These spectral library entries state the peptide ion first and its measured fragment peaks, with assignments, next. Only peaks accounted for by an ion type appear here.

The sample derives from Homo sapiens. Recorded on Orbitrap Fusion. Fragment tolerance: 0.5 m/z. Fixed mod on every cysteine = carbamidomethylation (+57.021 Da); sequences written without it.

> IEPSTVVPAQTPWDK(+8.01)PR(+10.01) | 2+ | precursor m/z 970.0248
185.05	58	y1+
215.10	44	a2+
243.11	55	b2+
282.22	42	y2+
418.22	164	y3+
510.27	28	b5-H2O+
599.21	27	a6+
607.38	102	y10++
609.28	52	b6-H2O+
627.31	43	b6+
656.85	42	y11++
816.41	76	y6+
849.00	104	y15++
917.35	52	y7+
1045.50	36	y8+
1116.49	37	y9+
1195.56	51	y10-H2O+
1213.58	999	y10+
1214.53	423	y10+ isotope
1312.62	226	y11+
1313.62	101	y11+ isotope
1411.70	59	y12+
1412.71	30	y12+ isotope
1512.69	28	y13+
1696.81	43	y15+
1697.80	35	y15+ isotope
Posterior probability: 0.99

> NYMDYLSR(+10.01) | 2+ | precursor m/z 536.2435
104.07	161	Imm-M
136.04	780	Imm-Y
167.04	108	y1-H2O+
185.06	276	y1+
250.03	874	a2+
254.10	132	y2-H2O+
272.10	144	y2+
278.07	111	b2+
385.18	166	y3+
409.09	95	b3+
527.34	120	p-H2O++
548.24	552	y4+
549.26	129	y4+ isotope
663.25	577	y5+
664.26	212	y5+ isotope
794.28	999	y6+
795.28	279	y6+ isotope
Posterior probability: 0.99

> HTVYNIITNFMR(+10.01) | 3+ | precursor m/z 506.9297
136.11	211	Imm-Y
167.04	84	y1-H2O+
185.07	321	y1+
239.10	259	b2+
251.09	86	b4++
298.13	123	y2-H2O+
316.11	73	y2+
338.15	187	b3+
445.15	78	y3-H2O+
463.19	110	y3+
483.18	69	b4-H2O+
501.21	173	b4+
577.25	201	y4+
587.26	68	a5+
597.28	147	b5-H2O+
615.29	625	b5+
616.24	170	b5+ isotope
678.32	999	y5+
679.31	295	y5+ isotope
710.30	111	b6-H2O+
728.30	256	b6+
729.28	92	b6+ isotope
791.42	389	y6+
792.37	121	y6+ isotope
Posterior probability: 0.99

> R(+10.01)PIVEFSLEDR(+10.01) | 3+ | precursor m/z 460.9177
120.22	585	Imm-F
167.08	240	y1-H2O+
185.12	787	y1+
264.16	177	b2+
282.13	184	y2-H2O+
300.18	451	y2+
377.22	528	b3+
429.19	596	y3+
430.21	177	y3+ isotope
476.25	511	b4+
477.34	129	b4+ isotope
542.26	467	y4+
559.24	136	y9++
605.33	999	b5+
606.32	352	b5+ isotope
629.32	772	y5+
630.25	222	y5+ isotope
734.42	113	b6-H2O+
752.43	163	b6+
776.32	229	y6+
Posterior probability: 0.99